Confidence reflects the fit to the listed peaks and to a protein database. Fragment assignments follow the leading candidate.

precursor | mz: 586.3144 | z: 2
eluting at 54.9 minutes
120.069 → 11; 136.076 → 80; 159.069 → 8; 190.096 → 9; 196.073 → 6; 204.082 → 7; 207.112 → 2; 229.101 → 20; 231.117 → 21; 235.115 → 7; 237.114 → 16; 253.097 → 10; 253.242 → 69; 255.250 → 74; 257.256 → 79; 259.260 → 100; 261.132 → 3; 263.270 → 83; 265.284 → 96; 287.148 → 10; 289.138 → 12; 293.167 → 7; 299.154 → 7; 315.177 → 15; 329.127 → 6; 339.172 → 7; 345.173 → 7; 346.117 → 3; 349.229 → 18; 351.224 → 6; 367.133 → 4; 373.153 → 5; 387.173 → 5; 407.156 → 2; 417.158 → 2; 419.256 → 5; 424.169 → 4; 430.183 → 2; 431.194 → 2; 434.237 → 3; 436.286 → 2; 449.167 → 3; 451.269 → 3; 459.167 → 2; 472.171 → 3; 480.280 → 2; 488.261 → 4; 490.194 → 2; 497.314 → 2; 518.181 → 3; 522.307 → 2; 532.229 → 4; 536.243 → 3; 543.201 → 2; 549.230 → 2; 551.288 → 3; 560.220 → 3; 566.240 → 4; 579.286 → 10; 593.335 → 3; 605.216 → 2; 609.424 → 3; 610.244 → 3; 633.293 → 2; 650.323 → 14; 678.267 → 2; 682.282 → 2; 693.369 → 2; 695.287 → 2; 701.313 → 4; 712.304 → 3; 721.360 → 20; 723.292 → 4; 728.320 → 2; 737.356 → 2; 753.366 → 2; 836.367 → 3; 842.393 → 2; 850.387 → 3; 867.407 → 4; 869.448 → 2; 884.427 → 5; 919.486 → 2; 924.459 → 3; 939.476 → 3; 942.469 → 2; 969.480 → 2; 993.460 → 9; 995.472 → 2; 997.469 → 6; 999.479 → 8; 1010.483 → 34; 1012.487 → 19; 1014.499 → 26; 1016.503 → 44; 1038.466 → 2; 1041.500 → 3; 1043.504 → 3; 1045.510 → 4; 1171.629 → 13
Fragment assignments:
ion	m/z
Y immonium	136.076
b4	721.360
b3	650.323
b2	579.286
b5	884.427
b1	419.256
b5-NH3	867.407
y5	593.335
y3	451.269
y3-NH3	434.237
a2	551.288
y6	753.366
y4	522.307
a4	693.369
b3-NH3	633.293
Potential peptides:
- [TMTpro]-NC[Carbamidomethyl]AAYLR (highly likely, 90%)
Monoisotopic mass: 1170.6140 Da
Intensity explained: 14%
Backbone bonds with an ion: 5 of 6
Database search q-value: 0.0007

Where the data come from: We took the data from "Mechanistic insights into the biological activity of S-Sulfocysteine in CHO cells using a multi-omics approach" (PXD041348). Sampled organism(s): Cricetulus griseus. Recorded for this sample: run type: fraction series; strain: CHO-K1 GS; material: cells; extract: tryptic peptides, high pH reversed-phase fraction; fraction: fraction 2. Protease used: trypsin. MS/MS acquired on timsTOF Pro.